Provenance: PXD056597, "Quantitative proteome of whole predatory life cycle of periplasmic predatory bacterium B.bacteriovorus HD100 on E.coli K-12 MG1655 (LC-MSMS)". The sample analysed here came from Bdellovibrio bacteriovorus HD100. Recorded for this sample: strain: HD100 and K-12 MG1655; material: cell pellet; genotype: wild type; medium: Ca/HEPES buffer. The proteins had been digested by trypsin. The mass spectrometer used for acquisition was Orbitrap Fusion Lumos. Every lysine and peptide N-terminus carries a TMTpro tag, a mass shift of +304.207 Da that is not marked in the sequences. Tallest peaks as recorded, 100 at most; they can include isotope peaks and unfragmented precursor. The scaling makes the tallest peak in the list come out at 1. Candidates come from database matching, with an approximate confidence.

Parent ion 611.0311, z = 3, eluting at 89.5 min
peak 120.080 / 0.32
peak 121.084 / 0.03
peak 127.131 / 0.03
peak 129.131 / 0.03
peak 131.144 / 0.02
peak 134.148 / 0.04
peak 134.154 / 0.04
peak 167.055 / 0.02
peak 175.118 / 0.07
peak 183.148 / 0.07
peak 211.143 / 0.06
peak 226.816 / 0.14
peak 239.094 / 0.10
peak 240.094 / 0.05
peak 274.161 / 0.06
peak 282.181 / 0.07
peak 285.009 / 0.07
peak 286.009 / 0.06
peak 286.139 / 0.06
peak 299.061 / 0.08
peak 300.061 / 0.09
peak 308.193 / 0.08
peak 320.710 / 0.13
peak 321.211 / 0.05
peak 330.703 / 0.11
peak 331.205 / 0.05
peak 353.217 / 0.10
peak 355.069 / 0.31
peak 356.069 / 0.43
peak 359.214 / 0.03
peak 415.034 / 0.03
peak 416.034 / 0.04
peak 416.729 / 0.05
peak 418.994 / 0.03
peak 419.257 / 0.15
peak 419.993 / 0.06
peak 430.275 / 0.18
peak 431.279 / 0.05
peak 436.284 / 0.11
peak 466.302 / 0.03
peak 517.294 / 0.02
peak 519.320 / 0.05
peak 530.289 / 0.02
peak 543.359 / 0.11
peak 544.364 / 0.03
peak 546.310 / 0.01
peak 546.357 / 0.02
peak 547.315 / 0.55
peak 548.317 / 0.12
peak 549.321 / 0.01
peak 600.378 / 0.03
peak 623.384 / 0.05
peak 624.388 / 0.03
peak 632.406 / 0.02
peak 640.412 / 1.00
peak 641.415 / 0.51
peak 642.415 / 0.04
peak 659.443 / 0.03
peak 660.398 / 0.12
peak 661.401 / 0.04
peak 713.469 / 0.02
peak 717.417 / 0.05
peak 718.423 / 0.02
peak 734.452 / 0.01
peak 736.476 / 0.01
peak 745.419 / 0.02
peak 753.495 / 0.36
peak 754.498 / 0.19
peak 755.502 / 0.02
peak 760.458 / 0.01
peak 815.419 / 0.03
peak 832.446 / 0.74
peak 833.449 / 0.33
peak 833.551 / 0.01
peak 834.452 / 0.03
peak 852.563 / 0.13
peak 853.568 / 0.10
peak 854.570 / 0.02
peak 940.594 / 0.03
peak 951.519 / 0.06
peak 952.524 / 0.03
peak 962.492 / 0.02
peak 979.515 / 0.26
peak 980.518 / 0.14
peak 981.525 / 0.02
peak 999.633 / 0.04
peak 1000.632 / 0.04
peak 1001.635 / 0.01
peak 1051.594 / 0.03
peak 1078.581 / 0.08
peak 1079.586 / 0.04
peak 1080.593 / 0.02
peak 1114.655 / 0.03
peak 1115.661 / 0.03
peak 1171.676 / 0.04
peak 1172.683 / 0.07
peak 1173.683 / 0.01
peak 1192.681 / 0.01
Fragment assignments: 175.118: y1 | 430.275: y4 | 543.359: y5 | 640.412: y6 | 320.710: y6(2+) | 753.495: y7 | 852.563: y8 | 999.633: y9 | 1114.655: y10 | 1171.676: y11 | 419.257: b1 | 547.315: b2 | 660.398: b3 | 717.417: b4 | 832.446: b5 | 979.515: b6 | 1078.581: b7 | 623.384: y6-17 | 736.476: y7-17 | 530.289: b2-17 | 815.419: b5-17 | 962.492: b6-17 | 519.320: a2 | 632.406: a3 | 951.519: a6 | 183.148: LP-28 internal | 211.143: LP internal | 282.181: PIA internal | 286.139: LGD internal | 353.217: PIAA internal | 466.302: PIAAI internal | 120.080: Imm-F | 127.131: reporter | 129.131: reporter | 131.144: reporter | 134.148: reporter | 134.154: reporter | 121.084: Imm-F isotope | 321.211: y6(2+) isotope | 431.279: y4 isotope | 544.364: y5 isotope | 548.317: b2 isotope | 549.321: b2 2nd isotope | 624.388: y6-17 isotope | 641.415: y6 isotope | 642.415: y6 2nd isotope | 661.401: b3 isotope | 718.423: b4 isotope | 754.498: y7 isotope | 755.502: y7 2nd isotope | 833.449: b5 isotope | 834.452: b5 2nd isotope | 853.568: y8 isotope | 854.570: y8 2nd isotope | 952.524: a6 isotope | 980.518: b6 isotope | 981.525: b6 2nd isotope | 1000.632: y9 isotope | 1001.635: y9 2nd isotope | 1079.586: b7 isotope | 1080.593: b7 2nd isotope | 1115.661: y10 isotope
Peptide: NQLGDFVLPIAAIR (99%)
Monoisotopic mass: 1830.0688 Da
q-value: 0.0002
Residues the ladder does not order: A11-I13